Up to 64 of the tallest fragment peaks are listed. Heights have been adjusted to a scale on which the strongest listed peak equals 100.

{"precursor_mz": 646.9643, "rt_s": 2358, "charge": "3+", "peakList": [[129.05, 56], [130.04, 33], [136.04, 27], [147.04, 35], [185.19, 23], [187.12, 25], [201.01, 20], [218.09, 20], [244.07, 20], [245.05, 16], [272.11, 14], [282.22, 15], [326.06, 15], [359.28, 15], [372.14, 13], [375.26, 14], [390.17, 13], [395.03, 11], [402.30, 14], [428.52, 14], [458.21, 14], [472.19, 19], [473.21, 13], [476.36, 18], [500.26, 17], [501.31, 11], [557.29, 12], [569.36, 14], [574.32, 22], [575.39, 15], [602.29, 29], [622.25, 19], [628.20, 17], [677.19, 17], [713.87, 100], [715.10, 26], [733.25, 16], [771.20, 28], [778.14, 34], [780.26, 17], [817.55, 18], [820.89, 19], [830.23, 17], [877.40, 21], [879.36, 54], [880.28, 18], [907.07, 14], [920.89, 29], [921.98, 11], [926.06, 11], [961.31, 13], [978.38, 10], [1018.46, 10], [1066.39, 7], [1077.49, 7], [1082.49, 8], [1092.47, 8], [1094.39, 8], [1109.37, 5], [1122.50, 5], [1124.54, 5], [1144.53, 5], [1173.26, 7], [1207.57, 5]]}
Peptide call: EVKDDDQMVTTCIAGDAK
How sure: 99%
PTMs: none; Formula: C78H131N21O32S2; Explained intensity: 32%; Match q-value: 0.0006; Neutral mass: 1937.871 Da; Residues whose order the peaks leave open: E1-D4, D5-Q7, I13-A14, G15-D16
Peak identities:
ion	m/z
y1-H2O	129.05
y1	147.04
a2 or y2-NH3	201.01
y2	218.09
y4-H2O	372.14
y4	390.17
b4	472.19
y6	574.32
y7	677.19
y8	778.14
b7	830.23
y9	879.36
y9+i	880.28
b8	961.31
y10	978.38
y11-NH3	1092.47
y11	1109.37
b10-NH3	1144.53

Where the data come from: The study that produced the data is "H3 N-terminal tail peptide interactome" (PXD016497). This one is from Xenopus laevis. Conditions of this sample: material: egg extract; extract: biotinylated H3.3 N-terminal tail peptide pull-down, streptavidin beads. The proteins underwent trypsin digestion. Instrument used: Orbitrap Fusion. Fragmentation used: HCD. Fragment masses are of low resolution, good to about 0.5 m/z.